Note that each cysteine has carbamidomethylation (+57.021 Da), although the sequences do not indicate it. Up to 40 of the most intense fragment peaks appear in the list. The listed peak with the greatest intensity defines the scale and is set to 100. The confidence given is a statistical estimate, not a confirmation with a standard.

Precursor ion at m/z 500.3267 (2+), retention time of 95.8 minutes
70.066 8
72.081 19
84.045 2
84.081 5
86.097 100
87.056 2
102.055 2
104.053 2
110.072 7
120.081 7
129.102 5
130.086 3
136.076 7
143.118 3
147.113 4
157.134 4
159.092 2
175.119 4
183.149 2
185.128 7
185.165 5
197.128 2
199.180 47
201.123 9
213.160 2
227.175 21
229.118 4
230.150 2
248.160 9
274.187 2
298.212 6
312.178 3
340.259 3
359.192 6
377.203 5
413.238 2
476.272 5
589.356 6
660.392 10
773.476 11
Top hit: LLLALVETK
Est. probability: 0.99
PTMs: none
Share of listed intensity explained: 86%
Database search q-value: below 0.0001
Precursor neutral mass: 998.639 Da
Order not shown by the fragments: none
Annotated peaks: Imm-V = 72.081; Imm-E-H2O = 84.045; Imm-K-NH3 = 84.081; Imm-L/I = 86.097; Imm-E = 102.055; y1-H2O = 129.102; y1-NH3 = 130.086; y1 = 147.113; internal LA-CO = 157.134; internal LA = 185.128; internal LV-CO = 185.165; a2 = 199.180; internal VE-CO = 201.123; internal LV = 213.160; b2 = 227.175; internal VE = 229.118; y2-H2O = 230.150; y2 = 248.160; internal LLA = 298.212; b3 = 340.259; y3-H2O = 359.192; y3 = 377.203; internal ALVE = 413.238; y4 = 476.272; y5 = 589.356; y6 = 660.392; y7 = 773.476

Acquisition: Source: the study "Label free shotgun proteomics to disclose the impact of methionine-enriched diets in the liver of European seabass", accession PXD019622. The sample was obtained from Dicentrarchus labrax. Conditions of this sample: material: liver; time: 85 days of feeding. The proteins underwent trypsin digestion. Recorded on Q Exactive.